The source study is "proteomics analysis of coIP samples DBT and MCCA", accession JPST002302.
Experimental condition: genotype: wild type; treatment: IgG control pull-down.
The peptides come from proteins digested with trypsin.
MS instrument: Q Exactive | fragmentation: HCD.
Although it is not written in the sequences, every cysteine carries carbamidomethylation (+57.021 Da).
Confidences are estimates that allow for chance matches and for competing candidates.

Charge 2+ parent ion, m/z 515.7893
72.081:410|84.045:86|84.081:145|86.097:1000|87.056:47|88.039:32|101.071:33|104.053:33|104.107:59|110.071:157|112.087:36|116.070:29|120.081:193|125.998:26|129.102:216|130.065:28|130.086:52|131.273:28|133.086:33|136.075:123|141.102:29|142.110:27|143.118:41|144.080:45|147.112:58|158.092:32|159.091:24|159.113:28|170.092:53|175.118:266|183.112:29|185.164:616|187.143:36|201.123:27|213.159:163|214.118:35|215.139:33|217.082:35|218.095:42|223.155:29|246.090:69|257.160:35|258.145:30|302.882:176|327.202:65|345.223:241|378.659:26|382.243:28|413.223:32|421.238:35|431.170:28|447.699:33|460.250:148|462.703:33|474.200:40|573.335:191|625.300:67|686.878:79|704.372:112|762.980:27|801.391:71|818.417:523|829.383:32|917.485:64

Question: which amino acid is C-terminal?
It is arginine (R).

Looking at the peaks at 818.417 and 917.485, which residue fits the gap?
Peak-to-peak difference 99.068; matches valine (V), residue mass 99.068.

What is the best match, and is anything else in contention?
LVNMLDAVR [confident, 99%]

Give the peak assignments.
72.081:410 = immonium V|84.045:86 = ?|84.081:145 = ?|86.097:1000 = immonium L/I|87.056:47 = immonium N|88.039:32 = immonium D|101.071:33 = ?|104.053:33 = immonium M|104.107:59 = ?|110.071:157 = ?|112.087:36 = immonium R-NH3|116.070:29 = ?|120.081:193 = ?|125.998:26 = ?|129.102:216 = ?|130.065:28 = ?|130.086:52 = ?|131.273:28 = ?|133.086:33 = ?|136.075:123 = ?|141.102:29 = ?|142.110:27 = ?|143.118:41 = ?|144.080:45 = ?|147.112:58 = ?|158.092:32 = y1-NH3|159.091:24 = ?|159.113:28 = ?|170.092:53 = ?|175.118:266 = y1|183.112:29 = ?|185.164:616 = a2|187.143:36 = ?|201.123:27 = ?|213.159:163 = b2|214.118:35 = int VN|215.139:33 = ?|217.082:35 = ?|218.095:42 = int NM-CO|223.155:29 = ?|246.090:69 = int NM|257.160:35 = y2-NH3|258.145:30 = ?|302.882:176 = ?|327.202:65 = b3|345.223:241 = y3|378.659:26 = ?|382.243:28 = ?|413.223:32 = ?|421.238:35 = ?|431.170:28 = ?|447.699:33 = ?|460.250:148 = y4|462.703:33 = ?|474.200:40 = int NMLD|573.335:191 = y5|625.300:67 = ?|686.878:79 = ?|704.372:112 = y6|762.980:27 = ?|801.391:71 = y7-NH3|818.417:523 = y7|829.383:32 = ?|917.485:64 = y8

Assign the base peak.
Identity of m/z 86.097: immonium L/I - the immonium ion of leucine or isoleucine.

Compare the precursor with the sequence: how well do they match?
Calculated m/z 515.7893 implies an error of -0.1 ppm.

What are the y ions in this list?
y1, y3, y4, y5, y6, y7 and y8.